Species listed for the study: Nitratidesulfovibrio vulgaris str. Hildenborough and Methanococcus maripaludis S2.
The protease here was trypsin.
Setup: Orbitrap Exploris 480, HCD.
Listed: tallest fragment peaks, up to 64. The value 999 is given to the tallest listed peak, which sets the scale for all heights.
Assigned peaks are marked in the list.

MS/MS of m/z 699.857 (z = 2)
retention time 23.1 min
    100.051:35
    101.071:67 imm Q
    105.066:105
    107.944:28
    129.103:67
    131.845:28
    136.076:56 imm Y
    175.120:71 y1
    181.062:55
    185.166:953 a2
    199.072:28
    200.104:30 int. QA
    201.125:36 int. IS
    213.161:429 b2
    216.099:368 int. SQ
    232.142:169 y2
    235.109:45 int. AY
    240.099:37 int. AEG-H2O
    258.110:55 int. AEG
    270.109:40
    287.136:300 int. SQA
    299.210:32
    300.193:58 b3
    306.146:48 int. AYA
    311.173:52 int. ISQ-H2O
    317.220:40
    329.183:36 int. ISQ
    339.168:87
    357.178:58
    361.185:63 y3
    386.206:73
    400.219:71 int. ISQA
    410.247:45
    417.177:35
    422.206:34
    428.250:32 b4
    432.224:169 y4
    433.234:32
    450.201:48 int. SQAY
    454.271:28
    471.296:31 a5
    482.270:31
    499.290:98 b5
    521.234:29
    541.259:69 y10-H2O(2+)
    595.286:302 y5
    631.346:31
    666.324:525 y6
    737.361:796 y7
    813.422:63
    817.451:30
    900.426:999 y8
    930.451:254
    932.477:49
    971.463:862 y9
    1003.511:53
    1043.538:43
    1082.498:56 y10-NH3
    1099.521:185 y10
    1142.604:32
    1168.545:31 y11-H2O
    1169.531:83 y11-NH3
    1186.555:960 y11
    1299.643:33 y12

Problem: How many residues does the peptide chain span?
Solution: Length: 13 residues.

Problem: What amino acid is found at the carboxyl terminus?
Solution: Residue: arginine (R).

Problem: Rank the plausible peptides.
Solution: VISQAYAAYAEGR - very strong